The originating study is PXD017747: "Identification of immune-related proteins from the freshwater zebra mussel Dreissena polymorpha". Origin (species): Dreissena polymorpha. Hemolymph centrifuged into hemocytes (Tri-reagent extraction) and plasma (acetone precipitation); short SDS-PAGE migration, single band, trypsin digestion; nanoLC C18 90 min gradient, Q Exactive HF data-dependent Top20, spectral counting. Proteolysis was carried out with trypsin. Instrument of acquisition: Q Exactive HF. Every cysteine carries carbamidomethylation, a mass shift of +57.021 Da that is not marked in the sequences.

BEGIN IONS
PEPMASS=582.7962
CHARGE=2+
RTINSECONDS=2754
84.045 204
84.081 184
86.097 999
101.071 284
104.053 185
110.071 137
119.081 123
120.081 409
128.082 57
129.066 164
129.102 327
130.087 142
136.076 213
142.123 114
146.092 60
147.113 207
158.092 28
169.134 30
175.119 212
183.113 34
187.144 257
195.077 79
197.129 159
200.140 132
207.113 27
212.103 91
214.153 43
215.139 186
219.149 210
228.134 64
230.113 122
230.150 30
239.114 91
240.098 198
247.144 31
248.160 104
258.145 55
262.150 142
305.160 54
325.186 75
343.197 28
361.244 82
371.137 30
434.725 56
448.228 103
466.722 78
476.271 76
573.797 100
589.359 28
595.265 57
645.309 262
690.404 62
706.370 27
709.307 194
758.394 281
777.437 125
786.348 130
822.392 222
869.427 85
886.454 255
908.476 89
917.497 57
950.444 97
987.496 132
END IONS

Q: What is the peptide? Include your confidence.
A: ITQLNM(ox)WSR
Estimated confidence: confident, 99%
Also possible: none in contention

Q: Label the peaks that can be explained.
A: 175.119 -> y1 | 262.150 -> y2 | 448.228 -> y3 | 595.265 -> y4 | 709.307 -> y5 | 822.392 -> y6 | 950.444 -> y7 | 215.139 -> b2 | 343.197 -> b3 | 158.092 -> y1-NH3 | 645.309 -> y5-CH4SO | 758.394 -> y6-CH4SO | 886.454 -> y7-CH4SO | 466.722 -> y7-H2O^2 | 987.496 -> y8-CH4SO | 197.129 -> b2-H2O | 325.186 -> b3-H2O | 187.144 -> a2 | 84.045 -> Q-NH3 immonium | 86.097 -> L/I immonium | 101.071 -> Q immonium | 104.053 -> M immonium

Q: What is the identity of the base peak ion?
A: The ion L/I immonium gives the peak at m/z 86.097; it corresponds to the immonium ion of leucine or isoleucine.

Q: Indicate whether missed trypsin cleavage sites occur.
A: Zero missed sites.

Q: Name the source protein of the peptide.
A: Sushi, von Willebrand factor type A, EGF and pentraxin domain-containing protein 1 (DPMN_082738, A0A9D3Y9T2), residues 1542 to 1550; the same sequence is also encoded elsewhere (other genes: 1).